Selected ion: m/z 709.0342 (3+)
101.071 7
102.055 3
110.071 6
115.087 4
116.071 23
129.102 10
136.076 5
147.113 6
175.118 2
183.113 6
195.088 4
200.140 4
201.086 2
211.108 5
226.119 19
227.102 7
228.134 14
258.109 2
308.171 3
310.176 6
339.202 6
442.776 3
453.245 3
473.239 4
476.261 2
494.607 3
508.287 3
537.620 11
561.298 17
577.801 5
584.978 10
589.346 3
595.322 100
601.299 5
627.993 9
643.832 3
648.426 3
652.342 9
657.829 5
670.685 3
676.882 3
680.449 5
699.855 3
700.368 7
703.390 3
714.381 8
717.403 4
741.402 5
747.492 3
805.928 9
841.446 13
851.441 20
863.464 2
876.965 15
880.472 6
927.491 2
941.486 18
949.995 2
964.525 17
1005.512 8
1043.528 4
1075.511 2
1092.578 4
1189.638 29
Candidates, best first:
1. HGIKVIVHMLSHEEAAEQP (low, 50%)
2. HGLKVIVHMLSHEEAAEQP (low, 50%)
Mass alone cannot separate the I and L versions.
Assignments (best match):
101.071 7 immonium Q
102.055 3 immonium E
110.071 6 immonium H
115.087 4 n/a
116.071 23 y1
129.102 10 n/a
136.076 5 n/a
147.113 6 n/a
175.118 2 n/a
183.113 6 n/a
195.088 4 b2
200.140 4 n/a
201.086 2 n/a
211.108 5 n/a
226.119 19 y2-H2O
227.102 7 y2-NH3
228.134 14 n/a
258.109 2 n/a
308.171 3 b3
310.176 6 n/a
339.202 6 n/a
442.776 3 b8(2+)
453.245 3 n/a
473.239 4 n/a
476.261 2 n/a
494.607 3 n/a
508.287 3 b9(2+)
537.620 11 n/a
561.298 17 n/a
577.801 5 n/a
584.978 10 n/a
589.346 3 n/a
595.322 100 n/a
601.299 5 n/a
627.993 9 n/a
643.832 3 n/a
648.426 3 b6
652.342 9 n/a
657.829 5 n/a
670.685 3 n/a
676.882 3 b12(2+)
680.449 5 n/a
699.855 3 n/a
700.368 7 n/a
703.390 3 n/a
714.381 8 n/a
717.403 4 n/a
741.402 5 b13(2+)
747.492 3 b7
805.928 9 b14(2+)
841.446 13 b15(2+)
851.441 20 n/a
863.464 2 n/a
876.965 15 b16(2+)
880.472 6 n/a
927.491 2 n/a
941.486 18 b17(2+)
949.995 2 n/a
964.525 17 n/a
1005.512 8 b18(2+)
1043.528 4 n/a
1075.511 2 n/a
1092.578 4 n/a
1189.638 29 n/a
Further peaks fit a co-eluting peptide: LNPQIHLQYYK (2+), giving y1 147.113, b2 228.134, y2 310.176, b4 453.245, y3 473.239, y4 601.299, b6 703.390, y5 714.381, y6 851.441, y7 964.525, y8 1092.578, y9 1189.638

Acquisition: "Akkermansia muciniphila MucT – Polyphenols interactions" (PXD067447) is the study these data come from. Species: Akkermansia muciniphila ATCC BAA-835. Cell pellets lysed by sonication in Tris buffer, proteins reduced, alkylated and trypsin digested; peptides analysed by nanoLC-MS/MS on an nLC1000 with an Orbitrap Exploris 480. Enzyme: trypsin. These are HCD spectra acquired on Orbitrap Exploris 480.